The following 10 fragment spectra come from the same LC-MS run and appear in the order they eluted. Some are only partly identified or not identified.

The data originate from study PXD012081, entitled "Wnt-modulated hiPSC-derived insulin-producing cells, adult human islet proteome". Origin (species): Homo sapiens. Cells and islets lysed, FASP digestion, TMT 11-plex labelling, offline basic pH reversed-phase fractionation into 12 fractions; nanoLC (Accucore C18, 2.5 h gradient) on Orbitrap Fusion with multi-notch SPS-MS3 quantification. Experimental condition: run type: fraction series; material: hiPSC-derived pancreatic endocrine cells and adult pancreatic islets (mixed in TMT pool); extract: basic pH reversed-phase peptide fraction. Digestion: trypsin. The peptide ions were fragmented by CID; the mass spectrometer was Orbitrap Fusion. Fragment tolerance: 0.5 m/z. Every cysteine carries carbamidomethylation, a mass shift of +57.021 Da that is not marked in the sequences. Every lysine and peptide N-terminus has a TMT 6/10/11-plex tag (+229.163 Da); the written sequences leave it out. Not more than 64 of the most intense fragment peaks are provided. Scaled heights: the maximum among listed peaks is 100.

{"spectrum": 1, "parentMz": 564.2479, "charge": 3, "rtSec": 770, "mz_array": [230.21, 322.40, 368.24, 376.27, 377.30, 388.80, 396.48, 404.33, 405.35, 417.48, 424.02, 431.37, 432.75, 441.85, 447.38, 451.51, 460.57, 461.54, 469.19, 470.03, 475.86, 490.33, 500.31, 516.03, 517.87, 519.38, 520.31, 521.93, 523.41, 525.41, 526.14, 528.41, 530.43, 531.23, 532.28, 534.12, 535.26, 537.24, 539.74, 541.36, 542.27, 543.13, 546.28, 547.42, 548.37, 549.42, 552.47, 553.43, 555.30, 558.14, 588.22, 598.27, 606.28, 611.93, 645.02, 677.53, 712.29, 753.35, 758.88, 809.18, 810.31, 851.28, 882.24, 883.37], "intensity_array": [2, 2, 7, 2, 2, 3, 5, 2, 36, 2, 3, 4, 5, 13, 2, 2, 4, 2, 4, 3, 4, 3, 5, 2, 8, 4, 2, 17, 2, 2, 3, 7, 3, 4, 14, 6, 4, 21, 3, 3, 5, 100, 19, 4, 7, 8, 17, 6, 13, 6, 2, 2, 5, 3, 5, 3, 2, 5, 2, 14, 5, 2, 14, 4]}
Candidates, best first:
- TTSSM[Oxidation]EPNEMM[Dioxidation]R, 55%
- TTSSM[Oxidation]EPNEM[Dioxidation]MR, 35%
Taxon: Homo sapiens
Interpreted peaks (best match): y6^2+ 405.35, b6^2+ 441.85, y3 469.19, b3 519.38, y8^2+ 543.13, b4 606.28, b5 753.35, y6 809.18, y6 iso1 810.31, b6 882.24, b6 iso1 883.37

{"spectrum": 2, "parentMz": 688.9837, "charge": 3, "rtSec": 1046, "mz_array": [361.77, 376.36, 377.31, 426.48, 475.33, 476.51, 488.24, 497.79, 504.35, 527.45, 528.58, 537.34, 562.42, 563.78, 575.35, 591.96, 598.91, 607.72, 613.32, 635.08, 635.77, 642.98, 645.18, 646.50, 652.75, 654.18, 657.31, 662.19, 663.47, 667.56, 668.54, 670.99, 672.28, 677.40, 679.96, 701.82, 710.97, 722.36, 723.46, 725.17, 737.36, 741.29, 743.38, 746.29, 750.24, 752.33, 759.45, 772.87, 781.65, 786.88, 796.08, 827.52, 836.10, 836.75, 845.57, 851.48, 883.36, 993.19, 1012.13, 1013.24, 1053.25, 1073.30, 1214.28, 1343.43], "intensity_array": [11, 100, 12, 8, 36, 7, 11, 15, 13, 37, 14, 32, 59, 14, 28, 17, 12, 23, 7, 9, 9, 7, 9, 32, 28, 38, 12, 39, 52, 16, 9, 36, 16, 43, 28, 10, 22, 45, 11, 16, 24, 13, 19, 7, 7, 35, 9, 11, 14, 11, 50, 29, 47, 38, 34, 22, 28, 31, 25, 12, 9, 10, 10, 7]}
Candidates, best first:
- CTSM[Oxidation]ASEN[Deamidated]SECSVK, 85%
- something else, 15%
Theoretical neutral mass: 2063.9215 Da; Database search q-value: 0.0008; Taxon: Homo sapiens
Interpreted peaks: y4^2+ 361.77, y1 376.36, y1 iso1 377.31, y5^2+ 426.48, y2 475.33, y2 iso1 476.51, b7-H2O^2+ 497.79, y7^2+ 527.45, y3 562.42, y8^2+ 591.96, b9-H2O^2+ 598.91, b9^2+ 607.72, y9^2+ 635.08, b10-H2O^2+ 663.47, y10^2+ 670.99, b10^2+ 672.28, y4 722.36, y4 iso1 723.46, b4 725.17, b11-H2O^2+ 743.38, b11^2+ 752.33, b12-H2O^2+ 786.88, b12^2+ 796.08, b13^2+ 845.57, y5 851.48, b6 883.36, b9 1214.28, b10 1343.43

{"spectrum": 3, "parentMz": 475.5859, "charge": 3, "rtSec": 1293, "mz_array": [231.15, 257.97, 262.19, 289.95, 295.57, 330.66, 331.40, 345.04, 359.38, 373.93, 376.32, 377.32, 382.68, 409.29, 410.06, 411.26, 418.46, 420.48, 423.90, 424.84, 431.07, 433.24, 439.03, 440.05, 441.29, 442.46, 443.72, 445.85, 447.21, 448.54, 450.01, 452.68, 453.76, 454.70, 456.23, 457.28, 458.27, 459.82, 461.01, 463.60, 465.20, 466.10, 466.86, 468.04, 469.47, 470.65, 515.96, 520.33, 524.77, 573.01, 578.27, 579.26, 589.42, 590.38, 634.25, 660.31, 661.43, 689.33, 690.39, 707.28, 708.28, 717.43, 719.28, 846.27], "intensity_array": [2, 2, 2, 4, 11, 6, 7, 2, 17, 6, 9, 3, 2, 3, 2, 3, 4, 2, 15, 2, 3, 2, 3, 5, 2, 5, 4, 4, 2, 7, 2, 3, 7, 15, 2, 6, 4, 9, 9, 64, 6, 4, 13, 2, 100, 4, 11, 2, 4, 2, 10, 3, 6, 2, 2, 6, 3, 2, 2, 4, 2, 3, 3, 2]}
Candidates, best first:
- LVM[Oxidation]AGETTNSR selected as M+1, 99%
Theoretical neutral mass: 1422.7340 Da; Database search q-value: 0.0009; Taxon: Homo sapiens
Interpreted peaks: b3^2+ 295.57, b5^2+ 359.38, y3 376.32, b6^2+ 423.90, b2 442.46, prec-H2O^3+ 469.47, b8-H2O^2+ 515.96, y5 578.27, y5 iso1 579.26, b3 589.42, b3 iso1 590.38, b4 660.31, b4 iso1 661.43, y6 707.28, y6 iso1 708.28, b5 717.43

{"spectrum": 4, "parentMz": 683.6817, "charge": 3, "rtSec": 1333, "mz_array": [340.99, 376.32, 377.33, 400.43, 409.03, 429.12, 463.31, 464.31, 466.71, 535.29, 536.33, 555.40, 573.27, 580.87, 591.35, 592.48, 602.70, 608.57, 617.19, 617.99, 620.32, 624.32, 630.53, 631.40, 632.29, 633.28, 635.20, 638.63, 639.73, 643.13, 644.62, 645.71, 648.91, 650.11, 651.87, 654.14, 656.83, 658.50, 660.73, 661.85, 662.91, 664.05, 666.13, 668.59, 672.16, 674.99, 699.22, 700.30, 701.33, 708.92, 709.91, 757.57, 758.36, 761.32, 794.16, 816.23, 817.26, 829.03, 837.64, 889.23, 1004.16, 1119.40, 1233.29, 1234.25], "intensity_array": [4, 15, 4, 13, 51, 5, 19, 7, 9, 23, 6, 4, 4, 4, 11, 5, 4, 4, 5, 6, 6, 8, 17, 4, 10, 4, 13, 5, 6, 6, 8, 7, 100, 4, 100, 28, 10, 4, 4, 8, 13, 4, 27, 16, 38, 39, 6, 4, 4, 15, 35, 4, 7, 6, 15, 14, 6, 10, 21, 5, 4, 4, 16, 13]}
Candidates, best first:
- YAAPEQN[Deamidated]NDPQQSK, 50%
- YAAPEQNN[Deamidated]DPQQSK, 45%
Taxon: Homo sapiens
Interpreted peaks (best match): y1 376.32, y1 iso1 377.33, y5^2+ 409.03, y2 463.31, b3 535.29, b3 iso1 536.33, y3-H2O 573.27, y8^2+ 580.87, y3 591.35, y3 iso1 592.48, b4 632.29, b4 iso1 633.28, b10-H2O^2+ 656.83, b10^2+ 666.13, b5 761.32, b12^2+ 794.16, y5 816.23, y5 iso1 817.26, y13^2+ 829.03, b13^2+ 837.64

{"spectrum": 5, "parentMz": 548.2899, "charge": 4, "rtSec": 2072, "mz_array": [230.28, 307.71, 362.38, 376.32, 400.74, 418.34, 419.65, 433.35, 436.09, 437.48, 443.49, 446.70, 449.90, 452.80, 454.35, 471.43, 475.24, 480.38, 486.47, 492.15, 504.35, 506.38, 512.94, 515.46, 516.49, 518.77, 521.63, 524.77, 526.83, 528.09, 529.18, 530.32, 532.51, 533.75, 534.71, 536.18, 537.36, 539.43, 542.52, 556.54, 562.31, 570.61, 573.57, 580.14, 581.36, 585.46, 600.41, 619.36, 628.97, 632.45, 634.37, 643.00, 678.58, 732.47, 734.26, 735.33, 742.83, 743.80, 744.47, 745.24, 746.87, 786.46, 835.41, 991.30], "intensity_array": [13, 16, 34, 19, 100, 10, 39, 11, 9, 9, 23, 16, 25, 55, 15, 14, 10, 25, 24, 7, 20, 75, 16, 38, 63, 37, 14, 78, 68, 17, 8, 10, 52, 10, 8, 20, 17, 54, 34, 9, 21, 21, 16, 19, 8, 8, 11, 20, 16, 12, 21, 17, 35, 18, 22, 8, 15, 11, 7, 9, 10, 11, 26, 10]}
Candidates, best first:
- SHCLKN[Deamidated]GVTDLSM[Oxidation]PR, 85%
- SHCLKN[Deamidated]GVTDLSMP[Oxidation]R, 15%
Theoretical neutral mass: 2189.1339 Da; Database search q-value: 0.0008; Taxon: Homo sapiens
Interpreted peaks (best match): b3^2+ 307.71, y7^2+ 418.34, b7^3+ or y3 419.65, b8^3+ 452.80, b2 454.35, y4 506.38, b10^3+ 524.77, b12-H2O^3+ 585.46, b6^2+ 600.41, y5 619.36, b7^2+ 628.97, b8^2+ 678.58, y11^2+ 732.47, y6 734.26, y6 iso1 735.33, b10^2+ 786.46, y7 835.41

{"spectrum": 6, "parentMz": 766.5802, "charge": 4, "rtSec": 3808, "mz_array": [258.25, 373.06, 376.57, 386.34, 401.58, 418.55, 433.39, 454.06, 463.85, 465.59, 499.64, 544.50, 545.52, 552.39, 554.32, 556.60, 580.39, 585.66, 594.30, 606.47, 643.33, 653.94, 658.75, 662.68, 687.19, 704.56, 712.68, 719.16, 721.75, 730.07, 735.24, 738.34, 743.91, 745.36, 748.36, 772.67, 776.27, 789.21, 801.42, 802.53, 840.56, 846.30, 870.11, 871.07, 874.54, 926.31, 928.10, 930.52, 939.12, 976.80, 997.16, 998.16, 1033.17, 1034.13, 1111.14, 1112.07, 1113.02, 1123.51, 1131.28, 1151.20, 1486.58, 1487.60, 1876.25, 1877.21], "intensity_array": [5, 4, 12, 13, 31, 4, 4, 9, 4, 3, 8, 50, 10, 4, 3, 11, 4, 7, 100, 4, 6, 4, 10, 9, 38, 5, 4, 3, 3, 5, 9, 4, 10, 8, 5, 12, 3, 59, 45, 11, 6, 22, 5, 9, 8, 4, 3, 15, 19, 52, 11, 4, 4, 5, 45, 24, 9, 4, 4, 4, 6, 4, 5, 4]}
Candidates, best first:
- SECCCANPDYGFGEPCQ[Deamidated]PCPAK, 70%
- SECCCANPDYGFGEPCQPCPAK selected as M+1, 15%
- something else, 15%
Taxon: Homo sapiens
Interpreted peaks (best match): y1 376.57, y5^2+ 401.58, y3 544.50, y3 iso1 545.52, b7^2+ 556.60, y8^2+ 594.30, b3 606.47, y9^2+ 658.75, y4 704.56, a4 738.34, b10^2+ 743.91, b4-H2O 748.36, b11^2+ 772.67, y12^2+ 789.21, y5 801.42, y5 iso1 802.53, b12^2+ 846.30, y13^2+ 871.07, b13^2+ 874.54, b5 926.31, y6 930.52, b14^2+ 939.12, y15^2+ 976.80, b6 997.16, b6 iso1 998.16, y16^2+ 1034.13, b7 1111.14, b7 iso1 1112.07, b10 1486.58, b10 iso1 1487.60

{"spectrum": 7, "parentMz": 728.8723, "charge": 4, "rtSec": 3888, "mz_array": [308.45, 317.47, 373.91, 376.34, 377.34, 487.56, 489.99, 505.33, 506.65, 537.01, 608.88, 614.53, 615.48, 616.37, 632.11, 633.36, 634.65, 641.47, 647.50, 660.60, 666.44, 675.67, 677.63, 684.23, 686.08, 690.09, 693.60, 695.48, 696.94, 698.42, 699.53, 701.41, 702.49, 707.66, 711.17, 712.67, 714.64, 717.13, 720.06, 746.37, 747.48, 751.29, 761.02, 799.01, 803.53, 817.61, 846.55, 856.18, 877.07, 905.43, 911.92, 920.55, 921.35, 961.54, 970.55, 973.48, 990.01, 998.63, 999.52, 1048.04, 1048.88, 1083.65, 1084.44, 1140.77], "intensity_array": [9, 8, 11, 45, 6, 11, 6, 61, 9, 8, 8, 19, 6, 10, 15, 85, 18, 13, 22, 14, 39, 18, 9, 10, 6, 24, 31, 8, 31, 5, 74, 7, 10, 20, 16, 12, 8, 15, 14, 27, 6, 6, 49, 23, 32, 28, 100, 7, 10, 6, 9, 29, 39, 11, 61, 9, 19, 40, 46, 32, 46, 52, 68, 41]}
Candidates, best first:
- HIDCAHVYQNEN[Deamidated]EVGVAIQEK, 55%
- HIDCAHVYQN[Deamidated]ENEVGVAIQEK, 25%
- HIDCAHVYQ[Deamidated]NENEVGVAIQEK, 10%
Taxon: Homo sapiens
Interpreted peaks (best match): y3^2+ 317.47, y4^2+ 373.91, y1 376.34, y1 iso1 377.34, b10^3+ 489.99, y2 505.33, y8^2+ 537.01, b13^3+ 614.53, y3-NH3 616.37, y3 633.36, b14^3+ 647.50, b15^3+ 666.44, b9^2+ 677.63, b16^3+ 699.53, y4 746.37, y4 iso1 747.48, b18^3+ 761.02, b11^2+ 799.01, b19^3+ 803.53, y5 817.61, b20^3+ 846.55, b13-H2O^2+ 911.92, b13^2+ 921.35, b14-H2O^2+ 961.54, b14^2+ 970.55, y7 973.48, b15-H2O^2+ 990.01, b16^2+ 1048.88, b17^2+ 1084.44, b18^2+ 1140.77

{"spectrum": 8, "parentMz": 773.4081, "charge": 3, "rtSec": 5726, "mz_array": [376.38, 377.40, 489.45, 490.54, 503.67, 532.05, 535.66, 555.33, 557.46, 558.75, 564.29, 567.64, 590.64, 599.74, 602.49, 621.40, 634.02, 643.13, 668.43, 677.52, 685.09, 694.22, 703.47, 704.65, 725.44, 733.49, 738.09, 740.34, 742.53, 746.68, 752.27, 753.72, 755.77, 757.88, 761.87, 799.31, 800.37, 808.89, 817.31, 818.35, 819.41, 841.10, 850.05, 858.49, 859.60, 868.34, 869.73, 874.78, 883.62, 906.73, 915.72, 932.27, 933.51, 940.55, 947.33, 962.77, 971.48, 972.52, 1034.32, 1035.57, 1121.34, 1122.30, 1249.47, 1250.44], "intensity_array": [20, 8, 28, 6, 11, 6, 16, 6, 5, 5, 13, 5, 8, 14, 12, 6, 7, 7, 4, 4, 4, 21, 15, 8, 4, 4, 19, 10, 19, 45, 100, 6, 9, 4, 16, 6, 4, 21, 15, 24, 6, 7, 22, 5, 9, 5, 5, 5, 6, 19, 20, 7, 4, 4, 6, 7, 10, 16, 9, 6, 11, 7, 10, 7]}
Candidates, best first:
- M[Oxidation]PFPVN[Deamidated]HGASSEDTLLK, 90%
Theoretical neutral mass: 2317.2030 Da; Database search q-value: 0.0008; Taxon: Homo sapiens
Interpreted peaks: y1 376.38, y1 iso1 377.40, y2 489.45, y2 iso1 490.54, b7^2+ 535.66, b9^2+ 599.74, y3 602.49, b3 621.40, y11^2+ 694.22, y4 703.47, y4 iso1 704.65, b5 817.31, y5 818.35, y5 iso1 819.41, b15^2+ 915.72, b6 932.27, y16^2+ 971.48, y7 1034.32, y8 1121.34, y8 iso1 1122.30, y10 1249.47, y10 iso1 1250.44

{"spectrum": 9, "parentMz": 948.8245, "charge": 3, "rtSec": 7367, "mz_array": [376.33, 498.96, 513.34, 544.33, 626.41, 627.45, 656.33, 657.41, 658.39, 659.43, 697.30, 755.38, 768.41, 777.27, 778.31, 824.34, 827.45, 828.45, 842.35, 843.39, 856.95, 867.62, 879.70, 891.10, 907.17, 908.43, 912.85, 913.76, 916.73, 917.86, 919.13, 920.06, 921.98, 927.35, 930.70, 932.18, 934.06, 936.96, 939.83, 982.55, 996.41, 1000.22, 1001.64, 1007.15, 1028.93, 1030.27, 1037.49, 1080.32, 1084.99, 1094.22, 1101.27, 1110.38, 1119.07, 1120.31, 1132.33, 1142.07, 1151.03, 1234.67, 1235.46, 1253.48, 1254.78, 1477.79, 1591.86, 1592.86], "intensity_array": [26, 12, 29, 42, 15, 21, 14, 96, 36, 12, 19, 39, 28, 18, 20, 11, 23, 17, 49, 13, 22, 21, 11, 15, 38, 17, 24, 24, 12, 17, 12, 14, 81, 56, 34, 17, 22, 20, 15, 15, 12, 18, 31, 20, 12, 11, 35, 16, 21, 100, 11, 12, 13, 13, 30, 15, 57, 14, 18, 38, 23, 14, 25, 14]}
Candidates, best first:
- CSATGSPTPTLEW[Oxidation]TGGPGGQLPAK, 15%
- CSATGSPTP[Oxidation]TLEWTGGPGGQLPAK, 10%
- CSATGSP[Oxidation]TPTLEWTGGPGGQLPAK, 10%
- something else, 65%
Interpreted peaks (best match): y1 376.33, y8^2+ 498.96, y3 544.33, y4 657.41, y4 iso1 658.39, y5-NH3 768.41, y6 842.35, y6 iso1 843.39, y16^2+ 927.35, y8 996.41, b20^2+ 1094.22, y10 1110.38, b21-H2O^2+ 1142.07, b21^2+ 1151.03, b23^2+ 1235.46

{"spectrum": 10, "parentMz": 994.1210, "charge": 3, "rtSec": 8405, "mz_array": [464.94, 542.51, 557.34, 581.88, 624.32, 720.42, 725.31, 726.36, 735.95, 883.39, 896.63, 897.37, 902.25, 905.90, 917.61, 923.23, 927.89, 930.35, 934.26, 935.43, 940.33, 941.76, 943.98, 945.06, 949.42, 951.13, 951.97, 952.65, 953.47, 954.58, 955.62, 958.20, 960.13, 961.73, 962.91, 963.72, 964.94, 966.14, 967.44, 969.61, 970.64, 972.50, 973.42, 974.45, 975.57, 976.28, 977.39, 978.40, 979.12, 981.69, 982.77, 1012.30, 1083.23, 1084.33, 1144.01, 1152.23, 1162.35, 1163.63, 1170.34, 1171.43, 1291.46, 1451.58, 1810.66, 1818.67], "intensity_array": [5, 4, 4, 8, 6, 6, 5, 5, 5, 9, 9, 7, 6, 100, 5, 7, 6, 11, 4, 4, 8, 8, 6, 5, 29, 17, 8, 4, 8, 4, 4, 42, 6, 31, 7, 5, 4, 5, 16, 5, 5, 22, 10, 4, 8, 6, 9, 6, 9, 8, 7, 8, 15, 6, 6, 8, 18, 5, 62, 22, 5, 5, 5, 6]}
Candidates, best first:
- DLVYYEASPN[Deamidated]FCEPNPETGSFGTR, 90%
Theoretical neutral mass: 2979.3436 Da; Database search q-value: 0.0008; Taxon: Homo sapiens
Interpreted peaks: b3 557.34, y11^2+ 581.88, y7 725.31, b5 883.39, y16-H2O^2+ 896.63, y16^2+ 905.90, y9-NH3 934.26, y17-H2O^2+ 940.33, y17^2+ or b14-H2O^2+ 949.42, y9 951.13, y9 iso1 951.97, b14^2+ 958.20, b6 1012.30, b7 1083.23, b7 iso1 1084.33, y11 1162.35, b8 1170.34, b8 iso1 1171.43, y12 1291.46, y13 1451.58, y16 1810.66, b13 1818.67